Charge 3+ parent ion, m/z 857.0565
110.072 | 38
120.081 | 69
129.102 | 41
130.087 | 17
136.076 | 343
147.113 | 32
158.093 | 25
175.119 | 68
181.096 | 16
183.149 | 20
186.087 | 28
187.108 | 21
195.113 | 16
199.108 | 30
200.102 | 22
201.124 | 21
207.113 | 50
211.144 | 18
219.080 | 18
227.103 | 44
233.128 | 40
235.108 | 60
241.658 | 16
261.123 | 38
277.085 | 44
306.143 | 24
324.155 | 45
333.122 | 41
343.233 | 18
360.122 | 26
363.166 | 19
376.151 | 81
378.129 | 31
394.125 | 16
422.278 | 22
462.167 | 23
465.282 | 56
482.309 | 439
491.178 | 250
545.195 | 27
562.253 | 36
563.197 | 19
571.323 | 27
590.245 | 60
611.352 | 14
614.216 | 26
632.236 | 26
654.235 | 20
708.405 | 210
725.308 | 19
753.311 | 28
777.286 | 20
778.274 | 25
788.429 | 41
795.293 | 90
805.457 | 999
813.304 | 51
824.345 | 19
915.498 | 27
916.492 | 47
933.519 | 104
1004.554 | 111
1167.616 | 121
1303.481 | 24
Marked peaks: 175.119 -> y1 +R; 482.309 -> y4 +PPI; 241.658 -> y4²⁺; 611.352 -> y5 +E; 708.405 -> y6 +P; 805.457 -> y7 +P; 933.519 -> y8 +Q; 1004.554 -> y9 +A; 1167.616 -> y10 +Y; 186.087 -> b2 +NA; 333.122 -> b3 +M[Oxidation]; 462.167 -> b4 +E; 813.304 -> b7 +TSY; 1303.481 -> b11; 465.282 -> y4-NH3; 788.429 -> y7-NH3; 915.498 -> y8-H2O; 916.492 -> y8-NH3; 632.236 -> b6-H2O; 795.293 -> b7-H2O; 158.093 -> a2; 183.149 -> int. PI-CO; 195.113 -> int. PP; 199.108 -> int. PE-CO; 200.102 -> int. AQ; 207.113 -> int. YA-CO; 211.144 -> int. PI; 219.080 -> int. AM[Oxidation]; 227.103 -> int. PE; 233.128 -> int. YP-CO; 235.108 -> int. YA; 261.123 -> int. YP; 277.085 -> int. M[Oxidation]E; 306.143 -> int. PPE-H2O; 324.155 -> int. PPE; 363.166 -> int. YAQ; 376.151 -> int. PYD; 394.125 -> int. YDD; 491.178 -> int. PYDD; 590.245 -> int. PYDDV; 753.311 -> int. PYDDVY; 136.076 -> Y immonium
Candidate peptides:
1. NAM[Oxidation]ETSYPYDDVYAQPPEPPIR [99%]
PTMs: oxidation on M3; Chemical formula: C114H165N27O39S; Precursor error: -0.1 ppm; Explained intensity: 87%; Backbone bonds with an ion: 13 of 21; Protein: KH domain-containing, RNA-binding, signal transduction-associated protein 2 isoform X1 (LOC118277122, A0A9R0DFV0); Location: 289-310; Observed mass: 2568.148 Da; Stretches of unproven order: N1-A2, T5-Y7, P8-D11, P19-I21

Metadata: The study covers Spodoptera frugiperda and Trichoplusia ni. Conditions of this sample: strain: Sf21; material: cells; extract: tryptic peptides, high pH reversed-phase prefractionated; method: MaxQuant Andromeda peak list, HCD FTMS. Digestion protease: trypsin. Fragment m/z values are singly charged equivalents where a charge could be assigned, and as recorded otherwise.